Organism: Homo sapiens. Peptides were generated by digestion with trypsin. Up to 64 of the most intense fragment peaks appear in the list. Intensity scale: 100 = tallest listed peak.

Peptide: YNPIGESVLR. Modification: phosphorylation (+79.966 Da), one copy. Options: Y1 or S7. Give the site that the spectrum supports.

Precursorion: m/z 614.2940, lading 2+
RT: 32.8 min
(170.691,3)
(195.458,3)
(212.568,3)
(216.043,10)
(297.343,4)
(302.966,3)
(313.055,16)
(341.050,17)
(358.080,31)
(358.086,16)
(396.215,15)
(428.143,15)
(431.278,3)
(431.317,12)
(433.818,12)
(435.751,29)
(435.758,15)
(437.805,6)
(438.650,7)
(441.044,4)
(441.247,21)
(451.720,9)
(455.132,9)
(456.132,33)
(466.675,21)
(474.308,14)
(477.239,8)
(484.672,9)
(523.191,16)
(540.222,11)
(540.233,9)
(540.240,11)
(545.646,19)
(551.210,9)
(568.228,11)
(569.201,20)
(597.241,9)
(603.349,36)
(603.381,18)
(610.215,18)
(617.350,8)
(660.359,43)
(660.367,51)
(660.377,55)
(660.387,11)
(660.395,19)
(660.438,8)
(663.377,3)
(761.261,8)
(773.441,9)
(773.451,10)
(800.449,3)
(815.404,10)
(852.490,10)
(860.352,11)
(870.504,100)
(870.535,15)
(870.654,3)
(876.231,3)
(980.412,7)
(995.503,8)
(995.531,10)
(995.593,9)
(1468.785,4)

The site turns out to be Y1: Y[Phospho]NPIGESVLR. When tested against y5 at 603.349, y6 at 660.367 and y8 at 870.504, the placement at Y1 holds and the placement at S7 does not.

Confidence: confident
Ion assignments: 474.308 [y4], 603.349 [y5], 660.367 [y6], 773.451 [y7], 870.504 [y8], 435.758 [y8^2+], 358.080 [b2], 455.132 [b3], 852.490 [y8-H2O], 341.050 [b2-NH3], 216.043 [a1]